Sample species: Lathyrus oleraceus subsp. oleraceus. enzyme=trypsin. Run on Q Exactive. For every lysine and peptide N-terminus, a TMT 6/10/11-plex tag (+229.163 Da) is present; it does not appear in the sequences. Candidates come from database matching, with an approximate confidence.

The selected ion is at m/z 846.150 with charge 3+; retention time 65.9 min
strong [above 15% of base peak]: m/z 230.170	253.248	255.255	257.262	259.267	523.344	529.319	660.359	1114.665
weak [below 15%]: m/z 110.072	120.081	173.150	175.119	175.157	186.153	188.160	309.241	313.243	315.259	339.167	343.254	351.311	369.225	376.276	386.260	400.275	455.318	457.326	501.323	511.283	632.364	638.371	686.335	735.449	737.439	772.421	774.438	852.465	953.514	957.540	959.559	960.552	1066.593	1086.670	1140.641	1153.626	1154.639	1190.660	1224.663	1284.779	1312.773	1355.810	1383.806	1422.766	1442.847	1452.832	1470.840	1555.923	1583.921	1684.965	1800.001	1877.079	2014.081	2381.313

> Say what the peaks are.
F immonium at 120.081; cleaved tag at 230.170; a1 at 315.259; b1 at 343.254; y4^2 at 369.225; y1 at 376.276; b2 at 400.275; a3 at 501.323; y2 at 523.344; b3 at 529.319; a4 at 632.364; y3 at 638.371; b4 at 660.359; y4 at 737.439; y5 at 852.465; y6 at 953.514; y7 at 1066.593; a6 at 1086.670; b6 at 1114.665; y8 at 1153.626; y8 M+1 at 1154.639; y9 at 1224.663; a8 at 1284.779; b8 at 1312.773; a9 at 1355.810; b9 at 1383.806; y11 at 1422.766; a10 at 1442.847; b10-H2O at 1452.832; b10 at 1470.840; a11 at 1555.923; b11 at 1583.921; b12 at 1684.965; b13 at 1800.001; y13 at 1877.079; b15 at 2014.081

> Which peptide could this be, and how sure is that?
IGEMPKPTASITDVDFK
ID confidence: 99%